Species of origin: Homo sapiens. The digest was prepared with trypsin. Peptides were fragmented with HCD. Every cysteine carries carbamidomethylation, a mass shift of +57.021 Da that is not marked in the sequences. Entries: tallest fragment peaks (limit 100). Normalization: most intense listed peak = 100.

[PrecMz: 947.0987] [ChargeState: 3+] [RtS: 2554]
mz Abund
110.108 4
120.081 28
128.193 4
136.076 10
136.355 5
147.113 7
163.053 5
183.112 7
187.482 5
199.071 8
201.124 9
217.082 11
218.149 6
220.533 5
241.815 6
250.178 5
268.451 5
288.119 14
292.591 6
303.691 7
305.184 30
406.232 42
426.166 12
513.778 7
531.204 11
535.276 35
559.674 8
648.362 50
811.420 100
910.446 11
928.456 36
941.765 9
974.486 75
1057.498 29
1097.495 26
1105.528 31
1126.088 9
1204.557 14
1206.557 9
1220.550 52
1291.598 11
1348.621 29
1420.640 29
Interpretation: EVSQQRAEEFSEAQDMYYLETSAK
ID confidence: almost certain, 99%
Runners-up: none
Chemical formula: C121H183N31O46S | Precursor mass error: +3.1 ppm | From protein: Ras-related protein Rab-30 (RAB30, Q15771) | Residues: 131-154 | Measured neutral mass: 2838.274 Da | Residues whose order the peaks leave open: E1-E8
Peak identities:
imm. F 120.08
imm. Y 136.08
y1 147.11
internal SE-H2O 199.07
a2 201.12
internal SE 217.08
y2 218.15
internal SEA 288.12
y3 305.18
y4 406.23
y5 535.28
y6 648.36
y7 811.42
b8-H2O 910.45
b8 928.46
y8 974.49
b9 1057.50
y9 1105.53
b10 1204.56
y10 1220.55
b11 1291.60
y11 1348.62
b12 1420.64